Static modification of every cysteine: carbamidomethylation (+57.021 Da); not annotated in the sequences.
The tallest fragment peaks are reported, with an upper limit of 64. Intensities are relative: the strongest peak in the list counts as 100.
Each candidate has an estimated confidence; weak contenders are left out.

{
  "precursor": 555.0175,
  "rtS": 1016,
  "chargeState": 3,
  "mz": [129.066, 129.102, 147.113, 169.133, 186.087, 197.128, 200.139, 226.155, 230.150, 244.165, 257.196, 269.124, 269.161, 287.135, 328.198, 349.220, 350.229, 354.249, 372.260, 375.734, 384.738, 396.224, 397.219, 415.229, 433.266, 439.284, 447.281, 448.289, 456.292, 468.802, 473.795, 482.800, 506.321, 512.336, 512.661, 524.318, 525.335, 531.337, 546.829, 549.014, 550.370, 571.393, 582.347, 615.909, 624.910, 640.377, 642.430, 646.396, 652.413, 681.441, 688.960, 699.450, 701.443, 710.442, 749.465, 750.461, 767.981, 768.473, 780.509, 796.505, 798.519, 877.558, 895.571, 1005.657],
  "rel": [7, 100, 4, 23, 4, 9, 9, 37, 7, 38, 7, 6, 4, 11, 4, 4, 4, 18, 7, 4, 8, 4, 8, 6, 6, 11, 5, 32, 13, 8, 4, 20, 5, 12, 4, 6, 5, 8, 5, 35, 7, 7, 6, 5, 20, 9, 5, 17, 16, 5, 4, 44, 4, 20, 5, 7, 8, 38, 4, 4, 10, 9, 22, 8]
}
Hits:
- AGGTKPKKPVGAAKKPK - 99%
Mods: none
Formula: C75H135N23O19
Precursor mass error: +0.1 ppm
Cleavages seen: 15 of 16
Species: Homo sapiens
Stretches of unproven order: P6-K7
Fragment matches:
| m/z | ion |
|---|---|
| 129.066 | b2 |
| 129.102 | y1-H2O |
| 147.113 | y1 |
| 169.133 | PV-CO internal |
| 186.087 | b3 |
| 197.128 | PV internal |
| 200.139 | AK internal |
| 226.155 | y2-H2O |
| 230.150 | TK internal |
| 244.165 | y2 |
| 257.196 | KK internal |
| 269.124 | b4-H2O |
| 287.135 | b4 |
| 328.198 | GAAK internal |
| 350.229 | y7++ |
| 354.249 | y3-H2O |
| 372.260 | y3 |
| 375.734 | b8-H2O++ |
| 384.738 | b8++ |
| 396.224 | PVGAA internal |
| 397.219 | b5-H2O |
| 415.229 | b5 |
| 433.266 | b9++ |
| 448.289 | y9++ |
| 473.795 | b10-H2O++ |
| 482.800 | b10++ |
| 512.336 | y10++ |
| 524.318 | PVGAAK internal |
| 531.337 | y16+++ |
| 546.829 | b12++ |
| 549.014 | prec-H2O+++ |
| 550.370 | PKKPV internal |
| 571.393 | y5 |
| 582.347 | b13++ |
| 624.910 | y12++ |
| 640.377 | b7 |
| 642.430 | y6 |
| 646.396 | b14++ |
| 688.960 | y13++ |
| 699.450 | y7 |
| 701.443 | b15-H2O++ |
| 710.442 | b15++ |
| 750.461 | b8-H2O |
| 768.473 | b8 |
| 796.505 | y16++ |
| 798.519 | y8 |
| 895.571 | y9 |

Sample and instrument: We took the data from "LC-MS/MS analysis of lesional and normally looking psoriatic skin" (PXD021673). The sample material stems from Homo sapiens. The sample: material: healthy skin; clinical group: healthy volunteer. Digestion: trypsin. The spectra come from Q Exactive, and fragmentation was by HCD.